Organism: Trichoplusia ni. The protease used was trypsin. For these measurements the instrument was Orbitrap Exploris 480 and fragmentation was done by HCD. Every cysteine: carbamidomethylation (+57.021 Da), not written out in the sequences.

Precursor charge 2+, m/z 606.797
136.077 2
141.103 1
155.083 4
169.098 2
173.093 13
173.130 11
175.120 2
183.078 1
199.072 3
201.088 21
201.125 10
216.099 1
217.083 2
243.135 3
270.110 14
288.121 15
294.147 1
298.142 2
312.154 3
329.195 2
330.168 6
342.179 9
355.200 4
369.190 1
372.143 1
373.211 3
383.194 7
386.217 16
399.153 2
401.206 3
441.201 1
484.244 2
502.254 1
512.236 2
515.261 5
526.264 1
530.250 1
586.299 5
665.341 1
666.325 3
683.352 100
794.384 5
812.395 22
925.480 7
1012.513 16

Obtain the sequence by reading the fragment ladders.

The neutral mass is 1211.579 Da for the 2+ precursor at m/z 606.797.

The y series goes from the C-terminus, and its starting value is water plus a proton (19.018):
y1 175.120: +156.102 = R
y3 329.195: +154.075 = a gap consistent with G + P
y4 386.217: +57.022 = G
y5 515.261: +129.044 = E
y6 586.299: +71.038 = A
y7 683.352: +97.053 = P
y8 812.395: +129.043 = E
y9 925.480: +113.085 = L/I
y10 1012.513: +87.033 = S
Last y ion to MH+: 200.07 = a gap consistent with A + E

Take a proton (1.007) as the start and read the b series from the N-terminus:
b2 201.088: +200.081 = a gap consistent with A + E
b3 288.121: +87.033 = S
b4 401.206: +113.085 = L/I
b5 530.250: +129.044 = E

Sequence with mass gaps: (200.081 Da)SLEPAEG(154.075 Da)R. I and L are not distinguished.

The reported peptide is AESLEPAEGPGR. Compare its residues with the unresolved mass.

AE accounts for the 200.081 gap (calc. 200.080).
PG accounts for the 154.075 gap (calc. 154.074).
Peptide mass: 1211.578 Da (calculated).

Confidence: 99%
Assignments: {"internal PA-CO": 141.103, "internal GP": 155.083, "internal PA": 169.098, "a2": 173.093, "internal SL-CO": 173.130, "y1": 175.120, "b2-H2O": 183.078, "internal ES-H2O": 199.072, "b2": 201.088, "internal SL": 201.125, "internal ES": 217.083, "internal LE": 243.135, "b3-H2O": 270.110, "b3": 288.121, "internal EPA": 298.142, "y3": 329.195, "internal ESL": 330.168, "y7(2+)": 342.179, "y4-NH3": 369.190, "a4": 373.211, "b4-H2O": 383.194, "y4": 386.217, "b4": 401.206, "a5": 502.254, "b5-H2O": 512.236, "y5": 515.261, "b5": 530.250, "y6": 586.299, "y7-H2O": 665.341, "y7-NH3": 666.325, "y7": 683.352, "y8-H2O": 794.384, "y8": 812.395, "y9": 925.480, "y10": 1012.513}